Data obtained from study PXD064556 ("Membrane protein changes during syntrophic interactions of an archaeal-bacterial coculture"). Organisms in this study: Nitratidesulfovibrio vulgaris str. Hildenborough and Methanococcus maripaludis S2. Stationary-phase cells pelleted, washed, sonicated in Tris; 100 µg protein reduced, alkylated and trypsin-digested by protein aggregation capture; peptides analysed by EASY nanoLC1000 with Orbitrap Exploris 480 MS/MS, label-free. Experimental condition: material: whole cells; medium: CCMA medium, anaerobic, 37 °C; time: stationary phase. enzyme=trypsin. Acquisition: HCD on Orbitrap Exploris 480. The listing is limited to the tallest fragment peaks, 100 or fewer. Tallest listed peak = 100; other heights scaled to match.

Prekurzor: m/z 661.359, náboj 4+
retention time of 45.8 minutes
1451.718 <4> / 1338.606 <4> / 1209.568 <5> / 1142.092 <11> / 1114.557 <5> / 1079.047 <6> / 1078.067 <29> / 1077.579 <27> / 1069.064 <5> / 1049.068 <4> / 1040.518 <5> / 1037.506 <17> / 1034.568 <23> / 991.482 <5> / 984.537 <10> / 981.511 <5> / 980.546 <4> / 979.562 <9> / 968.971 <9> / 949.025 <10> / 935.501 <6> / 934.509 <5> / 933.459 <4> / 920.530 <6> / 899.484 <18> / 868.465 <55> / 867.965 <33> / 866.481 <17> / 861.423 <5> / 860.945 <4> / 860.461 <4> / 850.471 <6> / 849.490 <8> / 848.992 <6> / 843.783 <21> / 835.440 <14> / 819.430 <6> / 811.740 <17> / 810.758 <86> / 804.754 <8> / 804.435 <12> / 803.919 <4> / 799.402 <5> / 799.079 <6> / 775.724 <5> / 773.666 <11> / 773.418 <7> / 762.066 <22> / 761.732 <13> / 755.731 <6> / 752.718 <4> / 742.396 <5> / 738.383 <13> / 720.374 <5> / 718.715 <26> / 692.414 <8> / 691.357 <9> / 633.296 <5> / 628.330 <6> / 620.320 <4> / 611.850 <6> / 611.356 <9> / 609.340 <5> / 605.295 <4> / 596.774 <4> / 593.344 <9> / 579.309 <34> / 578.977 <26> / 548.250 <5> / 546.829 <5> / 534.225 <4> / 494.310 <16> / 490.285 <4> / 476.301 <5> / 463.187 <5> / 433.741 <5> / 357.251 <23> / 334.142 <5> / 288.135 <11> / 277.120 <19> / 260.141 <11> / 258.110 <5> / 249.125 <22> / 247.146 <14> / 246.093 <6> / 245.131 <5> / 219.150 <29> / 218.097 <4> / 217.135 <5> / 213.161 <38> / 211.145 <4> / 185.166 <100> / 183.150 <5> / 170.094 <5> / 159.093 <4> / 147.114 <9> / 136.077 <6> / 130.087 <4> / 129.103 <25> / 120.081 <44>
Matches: {"IVFEGEAVKWFDELLKEDHPLK": "99%"}
Molecular formula: C125H188N28O35
Theoretical neutral mass: 2641.3792 Da
Explained intensity: 58%
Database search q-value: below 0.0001
Residues whose order the peaks leave open: F11-D12, P20-L21
Ion assignments: y1 at 147.114 | y3 at 357.251 | y4 at 494.310 | y5 at 609.340 | y6 at 738.383 | y7 at 866.481 | y7++ at 433.741 | y8 at 979.562 | y8++ at 490.285 | y9++ at 546.829 | y10++ at 611.356 | y12++ at 742.396 | y13++ at 835.440 | y14++ at 899.484 | y15++ at 949.025 | y16++ at 984.537 | y17++ at 1049.068 | y18++ at 1077.579 | y18+++ at 718.715 | y19++ at 1142.092 | y19+++ at 761.732 | y20+++ at 810.758 | y21+++ at 843.783 | b2 at 213.161 | y1-H2O at 129.103 | y1-NH3 at 130.087 | y4-H2O at 476.301 | y6-H2O at 720.374 | y18-NH3++ at 1069.064 | a2 at 185.166 | PL-CO internal at 183.150 | PL internal at 211.145 | VF-CO internal at 219.150 | VF internal at 247.146 | FE-CO internal at 249.125 | GEA internal at 258.110 | FE internal at 277.120 | FEG internal at 334.142 | FEGE internal at 463.187 | F immonium at 120.081 | W immonium at 159.093 | y19+++ isotope at 762.066
Likely interfering peptide: TWNDLVTAVFR/2 at m/z 661.35, with b2 at 288.135 | y5 at 593.344 | y6 at 692.414 | y8 at 920.530 | y9 at 1034.568